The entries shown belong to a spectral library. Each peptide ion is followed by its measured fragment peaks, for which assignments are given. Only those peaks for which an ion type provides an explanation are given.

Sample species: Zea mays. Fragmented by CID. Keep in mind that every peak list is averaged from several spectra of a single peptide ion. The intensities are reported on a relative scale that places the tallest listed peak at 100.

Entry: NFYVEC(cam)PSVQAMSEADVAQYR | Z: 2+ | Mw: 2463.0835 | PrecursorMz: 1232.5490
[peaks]
	425.1753 / 59 b3
	524.2440 / 76 b4
	537.2695 / 65 y4
	636.3401 / 30 y5
	653.2839 / 79 b5
	751.3633 / 33 y6
	796.2895 / 25 b6-NH3
	813.3091 / 100 b6
	822.3998 / 36 y7
	1021.4516 / 22 y9-NH3
	1038.4749 / 40 y9
	1039.4653 / 33 y9 13C
	1096.4578 / 32 b9
	1101.9745 / 28 y19++
	1169.5079 / 24 y10
	1224.0280 / 38 p-NH3++
	1368.6106 / 16 y12
$$$$
Estimated confidence: 0.99

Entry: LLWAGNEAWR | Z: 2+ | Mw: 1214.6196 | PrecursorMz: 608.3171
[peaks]
	199.1781 / 6 a2
	361.1936 / 10 y2
	413.2491 / 11 b3
	432.2320 / 8 y3
	486.7099 / 13 y8-NH3++
	495.2267 / 14 y8++
	675.3098 / 7 y5
	732.3308 / 100 y6
	803.3685 / 97 y7
	989.4459 / 93 y8
	1102.5303 / 9 y9
$$$$
Estimated confidence: 0.99